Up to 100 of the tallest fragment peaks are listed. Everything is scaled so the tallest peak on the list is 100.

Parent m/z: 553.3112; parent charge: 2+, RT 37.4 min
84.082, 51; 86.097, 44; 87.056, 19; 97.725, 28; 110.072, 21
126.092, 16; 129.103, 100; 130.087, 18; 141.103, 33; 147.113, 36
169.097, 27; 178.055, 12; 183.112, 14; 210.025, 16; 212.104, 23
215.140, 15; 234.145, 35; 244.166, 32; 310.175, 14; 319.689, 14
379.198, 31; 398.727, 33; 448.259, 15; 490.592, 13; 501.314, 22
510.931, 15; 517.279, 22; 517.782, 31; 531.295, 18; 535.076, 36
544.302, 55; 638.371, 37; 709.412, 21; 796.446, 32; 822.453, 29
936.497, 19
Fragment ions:
y1-H2O: 129.103
precursor-H2O 2+: 544.302
immonium K-NH3: 84.082
y5: 638.371
y1: 147.113
y7 2+: 398.727
y7: 796.446
y2: 244.166
b4-H2O: 379.198
y4: 501.314
immonium H: 110.072
y6: 709.412
y1-NH3: 130.087
y8 2+: 448.259
a2: 183.112
b3: 310.175
y5 2+: 319.689
Matches:
1. (-17.03)-QVVSAHRTPK (prob. 99%)
Precursor mass error: +3.5 ppm | Explained intensity: 55% | Backbone bonds with an ion: 7 of 9 | Measured neutral mass: 1104.608 Da | Order not shown by the fragments: Q1-V2, R7-T8

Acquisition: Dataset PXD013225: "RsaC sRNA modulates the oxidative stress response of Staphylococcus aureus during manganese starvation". Species of origin: Staphylococcus aureus. Conditions of this sample: material: cytoplasmic proteins; method: label-free nanoLC-MS/MS. Protein digestion was performed with trypsin.